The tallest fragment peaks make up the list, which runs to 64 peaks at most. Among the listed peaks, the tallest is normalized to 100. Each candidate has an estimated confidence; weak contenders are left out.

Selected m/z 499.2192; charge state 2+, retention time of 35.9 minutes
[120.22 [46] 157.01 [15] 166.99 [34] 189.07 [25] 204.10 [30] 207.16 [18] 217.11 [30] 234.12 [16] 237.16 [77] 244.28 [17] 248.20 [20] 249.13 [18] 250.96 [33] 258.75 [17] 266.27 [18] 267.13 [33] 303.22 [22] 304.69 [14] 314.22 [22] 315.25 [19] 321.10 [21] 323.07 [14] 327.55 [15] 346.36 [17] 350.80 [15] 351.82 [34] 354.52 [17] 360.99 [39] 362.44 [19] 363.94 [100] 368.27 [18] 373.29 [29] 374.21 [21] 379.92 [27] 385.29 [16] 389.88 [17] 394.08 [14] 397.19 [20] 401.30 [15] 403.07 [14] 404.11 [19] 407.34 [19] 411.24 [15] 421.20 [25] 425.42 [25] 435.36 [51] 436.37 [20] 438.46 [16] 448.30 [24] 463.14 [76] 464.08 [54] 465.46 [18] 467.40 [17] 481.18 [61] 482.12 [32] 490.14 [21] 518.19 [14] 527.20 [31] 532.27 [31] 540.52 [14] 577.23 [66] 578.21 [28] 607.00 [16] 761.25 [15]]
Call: SEM[Oxidation]VNPSFA - almost certain, 99%
Mods: oxidation on M3
Precursor error: +1.6 ppm
Intensity explained: 25%
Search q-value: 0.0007
Residues the ladder does not order: S1-E2, M3-V4, P6-S7, F8-A9
Explained peaks:
Imm-F: 120.22
a2: 189.07
b2: 217.11
y2: 237.16
y4: 421.20
b4: 463.14
precursor-H2O²⁺: 490.14
y5-NH3: 518.19
b5: 577.23
b5 13C: 578.21
b7: 761.25

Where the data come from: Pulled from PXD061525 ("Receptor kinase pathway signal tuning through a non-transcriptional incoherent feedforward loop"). Taxonomy: Arabidopsis thaliana. Experimental condition: treatment: CLE45 peptide; material: roots; dose: 20 nM; time: 3 h treatment; extract: anti-GFP immunoprecipitate, gel lane 15-250 kDa. The digest was prepared with trypsin. These spectra were measured on Orbitrap Fusion. Fragment masses are of low resolution, good to about 0.5 m/z.